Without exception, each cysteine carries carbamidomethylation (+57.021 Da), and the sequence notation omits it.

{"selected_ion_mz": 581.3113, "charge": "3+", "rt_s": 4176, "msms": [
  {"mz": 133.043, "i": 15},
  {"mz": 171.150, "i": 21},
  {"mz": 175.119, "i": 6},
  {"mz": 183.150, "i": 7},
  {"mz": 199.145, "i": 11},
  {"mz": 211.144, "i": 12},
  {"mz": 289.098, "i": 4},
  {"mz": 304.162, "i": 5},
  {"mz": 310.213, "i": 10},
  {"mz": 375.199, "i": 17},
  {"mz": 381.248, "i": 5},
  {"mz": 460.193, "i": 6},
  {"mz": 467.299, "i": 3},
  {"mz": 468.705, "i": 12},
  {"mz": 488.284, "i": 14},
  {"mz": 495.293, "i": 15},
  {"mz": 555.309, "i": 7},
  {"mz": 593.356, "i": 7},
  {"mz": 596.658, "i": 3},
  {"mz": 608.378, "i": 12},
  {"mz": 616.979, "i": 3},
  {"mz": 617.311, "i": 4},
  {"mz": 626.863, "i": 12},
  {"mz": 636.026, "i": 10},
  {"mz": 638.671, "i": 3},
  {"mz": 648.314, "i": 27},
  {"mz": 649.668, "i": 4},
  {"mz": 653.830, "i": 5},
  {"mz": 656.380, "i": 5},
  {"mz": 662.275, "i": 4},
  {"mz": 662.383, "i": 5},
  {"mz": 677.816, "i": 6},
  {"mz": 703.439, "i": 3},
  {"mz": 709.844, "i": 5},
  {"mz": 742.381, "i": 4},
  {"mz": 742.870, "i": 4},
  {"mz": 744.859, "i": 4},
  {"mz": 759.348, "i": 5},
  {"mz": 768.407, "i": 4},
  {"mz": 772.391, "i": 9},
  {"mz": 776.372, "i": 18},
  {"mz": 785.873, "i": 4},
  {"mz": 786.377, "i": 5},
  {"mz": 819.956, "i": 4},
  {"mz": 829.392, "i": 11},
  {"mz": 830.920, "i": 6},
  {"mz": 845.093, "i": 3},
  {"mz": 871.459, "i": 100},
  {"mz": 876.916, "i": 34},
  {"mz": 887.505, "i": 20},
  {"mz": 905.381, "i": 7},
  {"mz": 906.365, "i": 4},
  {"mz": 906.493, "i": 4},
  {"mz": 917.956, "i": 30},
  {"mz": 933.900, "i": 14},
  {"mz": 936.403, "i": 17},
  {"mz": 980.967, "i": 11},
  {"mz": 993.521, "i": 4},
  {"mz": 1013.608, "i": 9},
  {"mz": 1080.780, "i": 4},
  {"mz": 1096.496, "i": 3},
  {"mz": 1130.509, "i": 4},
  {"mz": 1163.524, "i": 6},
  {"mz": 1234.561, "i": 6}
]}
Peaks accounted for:
175.119	y1
304.162	y2
375.199	y3
488.284	y4
648.314	y5
776.372	y6
936.403	y7
468.705	y7 2+
1163.524	y10
1234.561	y11
772.391	y14 2+
199.145	b2
759.348	y6-NH3
460.193	y7-NH3 2+
171.150	a2
871.459	p 2+
310.213	int. VPL
381.248	int. PLVA
495.293	int. PLVAGG
133.043	C(cam) immonium
What it could be: {"VVPLVAGGICQCLAER": "99%"}
Mods: only the fixed ones
Matched intensity: 50%
Cleavages seen: 10 of 15
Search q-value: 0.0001
From protein: Pulmonary surfactant-associated protein B (SFTPB, P07988)
Residues: 237-252
Species: Homo sapiens
Observed mass: 1740.912 Da

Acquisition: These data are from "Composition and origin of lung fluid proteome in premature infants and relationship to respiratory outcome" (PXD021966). In terms of species, the sample is from Homo sapiens. Sample details: material: tracheal aspirate; clinical group: intubated premature infant with lung injury. Peptides were produced with trypsin as the protease. Acquired on Q Exactive with HCD.